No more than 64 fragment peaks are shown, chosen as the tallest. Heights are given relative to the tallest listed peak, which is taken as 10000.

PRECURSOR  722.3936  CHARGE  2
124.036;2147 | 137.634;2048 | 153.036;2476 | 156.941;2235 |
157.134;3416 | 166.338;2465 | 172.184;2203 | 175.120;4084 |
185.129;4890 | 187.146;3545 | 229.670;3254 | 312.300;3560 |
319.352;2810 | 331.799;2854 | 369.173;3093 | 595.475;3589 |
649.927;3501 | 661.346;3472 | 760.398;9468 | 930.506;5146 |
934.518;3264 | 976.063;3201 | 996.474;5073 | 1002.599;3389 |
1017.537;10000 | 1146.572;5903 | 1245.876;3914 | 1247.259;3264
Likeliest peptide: ALIESGLGNSIVDR (prob. 0.90)
Elemental formula: C61H106N18O22
Matched intensity: 40%
Bonds covered: 6 of 13
Source protein: Bergheilysin (PBANKA_1137000, A0A509AMN1)
Residues: 409-422
Species: Plasmodium berghei
Annotation:
1017.537,y10
760.398,y7
1146.572,y11
930.506,y9
185.129,b2
175.120,y1
157.134,a2

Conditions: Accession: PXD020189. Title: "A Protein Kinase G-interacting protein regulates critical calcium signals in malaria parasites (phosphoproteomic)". The biological material was derived from Plasmodium berghei ANKA. Experimental condition: strain: ANKA. The enzyme used for digestion was trypsin. The measurements were made on Orbitrap Fusion Lumos.